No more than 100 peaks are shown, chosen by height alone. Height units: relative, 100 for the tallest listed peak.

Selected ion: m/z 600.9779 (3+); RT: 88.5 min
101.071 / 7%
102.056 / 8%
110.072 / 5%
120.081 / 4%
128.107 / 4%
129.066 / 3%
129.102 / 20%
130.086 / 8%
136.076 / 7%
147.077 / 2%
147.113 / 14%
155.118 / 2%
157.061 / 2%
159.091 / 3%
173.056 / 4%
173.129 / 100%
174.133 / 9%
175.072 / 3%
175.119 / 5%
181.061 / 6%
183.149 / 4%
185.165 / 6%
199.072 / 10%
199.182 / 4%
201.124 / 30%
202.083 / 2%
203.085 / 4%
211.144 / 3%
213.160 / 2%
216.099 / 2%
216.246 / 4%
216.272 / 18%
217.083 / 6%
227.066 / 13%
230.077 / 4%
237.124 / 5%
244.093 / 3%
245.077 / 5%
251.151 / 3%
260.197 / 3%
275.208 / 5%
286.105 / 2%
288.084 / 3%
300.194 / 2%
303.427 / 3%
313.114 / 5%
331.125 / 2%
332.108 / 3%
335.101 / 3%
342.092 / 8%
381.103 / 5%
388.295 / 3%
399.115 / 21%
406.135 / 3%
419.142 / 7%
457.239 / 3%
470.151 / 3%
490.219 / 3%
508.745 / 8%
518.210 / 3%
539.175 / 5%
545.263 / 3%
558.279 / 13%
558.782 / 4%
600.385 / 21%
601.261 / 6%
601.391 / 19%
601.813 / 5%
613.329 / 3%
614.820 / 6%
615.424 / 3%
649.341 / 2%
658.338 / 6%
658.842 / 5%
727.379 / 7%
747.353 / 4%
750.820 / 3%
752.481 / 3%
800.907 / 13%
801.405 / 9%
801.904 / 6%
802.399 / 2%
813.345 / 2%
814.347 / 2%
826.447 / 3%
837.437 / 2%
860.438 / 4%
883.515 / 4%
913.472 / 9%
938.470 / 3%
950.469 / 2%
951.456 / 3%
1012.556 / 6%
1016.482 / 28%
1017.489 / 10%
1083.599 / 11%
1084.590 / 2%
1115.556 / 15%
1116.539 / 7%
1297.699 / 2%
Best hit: TVSSEDVAEMHNILKK
Probability: 0.99
Modifications: none
Formula: C76H129N21O27S
Precursor error: +1.7 ppm
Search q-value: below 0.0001
From protein: Phosphatidylinositol 5-phosphate 4-kinase type-2 beta (PIP4K2B, P78356)
Protein positions: 151-166
Observed mass: 1799.912 Da
Order taken from the database: T1-V2, S3-E5, D6-V7, N12-I13
Marked peaks:
147.113  y1
275.208  y2
388.295  y3
615.424  y5
752.481  y6
883.515  y7
1012.556  y8
1083.599  y9
1297.699  y11
649.341  y11²⁺
800.907  y14²⁺
201.124  b2
129.102  y1-H2O
130.086  y1-NH3
173.129  a2
332.108  internal SED
419.142  internal SSED
102.056  Imm-E
110.072  Imm-H
174.133  a2 13C
801.405  y14²⁺ 13C
801.904  y14²⁺ 13C2
802.399  y14²⁺ 13C3

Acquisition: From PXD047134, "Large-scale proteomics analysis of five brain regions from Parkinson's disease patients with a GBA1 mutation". Material from Homo sapiens was analysed. Conditions of this sample: material: brain tissue; clinical group: idiopathic Parkinson's disease. Proteins were proteolysed with trypsin. MS/MS on Q Exactive HF, fragmentation by HCD.